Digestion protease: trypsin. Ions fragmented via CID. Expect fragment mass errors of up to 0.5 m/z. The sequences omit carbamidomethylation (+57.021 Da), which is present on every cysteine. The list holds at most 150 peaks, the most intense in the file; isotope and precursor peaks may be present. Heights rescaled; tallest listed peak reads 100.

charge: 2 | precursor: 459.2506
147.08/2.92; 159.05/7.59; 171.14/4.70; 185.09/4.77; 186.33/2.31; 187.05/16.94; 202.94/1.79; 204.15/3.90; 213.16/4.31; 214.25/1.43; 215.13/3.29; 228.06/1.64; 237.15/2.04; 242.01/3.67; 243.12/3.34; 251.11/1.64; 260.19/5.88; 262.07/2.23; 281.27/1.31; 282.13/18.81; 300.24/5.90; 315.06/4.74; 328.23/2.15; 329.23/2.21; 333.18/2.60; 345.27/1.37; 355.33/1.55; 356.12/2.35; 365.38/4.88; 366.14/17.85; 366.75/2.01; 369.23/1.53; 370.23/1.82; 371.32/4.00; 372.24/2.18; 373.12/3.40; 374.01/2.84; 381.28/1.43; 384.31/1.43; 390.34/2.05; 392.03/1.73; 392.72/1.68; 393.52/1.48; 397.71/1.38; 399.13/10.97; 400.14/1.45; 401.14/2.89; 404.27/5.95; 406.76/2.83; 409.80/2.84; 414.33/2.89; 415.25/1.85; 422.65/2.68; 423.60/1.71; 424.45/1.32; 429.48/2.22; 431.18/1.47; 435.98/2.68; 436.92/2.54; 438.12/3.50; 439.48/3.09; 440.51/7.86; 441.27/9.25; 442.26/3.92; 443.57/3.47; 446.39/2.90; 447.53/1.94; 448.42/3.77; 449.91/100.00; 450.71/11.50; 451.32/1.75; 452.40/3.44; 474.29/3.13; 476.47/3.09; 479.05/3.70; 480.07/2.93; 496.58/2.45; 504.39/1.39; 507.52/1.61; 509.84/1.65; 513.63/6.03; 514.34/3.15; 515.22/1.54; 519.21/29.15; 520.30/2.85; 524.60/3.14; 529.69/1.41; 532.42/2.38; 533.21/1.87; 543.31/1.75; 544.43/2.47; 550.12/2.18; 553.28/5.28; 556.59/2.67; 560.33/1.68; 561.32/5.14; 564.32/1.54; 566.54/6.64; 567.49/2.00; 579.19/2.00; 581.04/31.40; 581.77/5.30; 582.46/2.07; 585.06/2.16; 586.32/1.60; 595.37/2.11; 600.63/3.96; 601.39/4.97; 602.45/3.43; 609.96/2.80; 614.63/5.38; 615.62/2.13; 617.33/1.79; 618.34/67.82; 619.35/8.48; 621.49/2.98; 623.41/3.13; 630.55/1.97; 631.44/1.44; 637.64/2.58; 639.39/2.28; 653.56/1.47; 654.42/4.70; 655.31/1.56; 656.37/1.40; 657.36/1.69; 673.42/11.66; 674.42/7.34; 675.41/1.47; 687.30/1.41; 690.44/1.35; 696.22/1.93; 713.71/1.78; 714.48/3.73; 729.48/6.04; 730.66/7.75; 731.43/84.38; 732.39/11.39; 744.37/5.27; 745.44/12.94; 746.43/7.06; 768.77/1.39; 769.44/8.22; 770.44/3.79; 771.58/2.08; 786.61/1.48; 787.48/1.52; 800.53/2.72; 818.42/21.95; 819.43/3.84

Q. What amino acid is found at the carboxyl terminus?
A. Lysine, i.e. K.

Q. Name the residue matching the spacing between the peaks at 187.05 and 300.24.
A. Peak-to-peak difference 113.19; matches leucine or isoleucine (L/I), residue mass 113.08.

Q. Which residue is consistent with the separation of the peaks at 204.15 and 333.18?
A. That is a gap of 129.03, so it matches glutamate (E) (residue mass 129.04).

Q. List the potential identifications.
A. VSIVDAEGK
P(correct): 99%

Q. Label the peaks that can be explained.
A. 449.91 is parent-H2O^2+, 731.43 is y7, 618.34 is y6, 519.21 is y5, 818.42 is y8, 282.13 is b3-H2O, 366.14 is y7^2+, 187.05 is b2, 732.39 is y7 isotope, 399.13 is b4, 619.35 is y6 isotope, 159.05 is a2, 404.27 is y4, 300.24 is b3, 204.15 is y2, 819.43 is y8 isotope, 514.34 is b5, 147.08 is y1, 520.30 is y5 isotope, 333.18 is y3, 400.14 is b4 isotope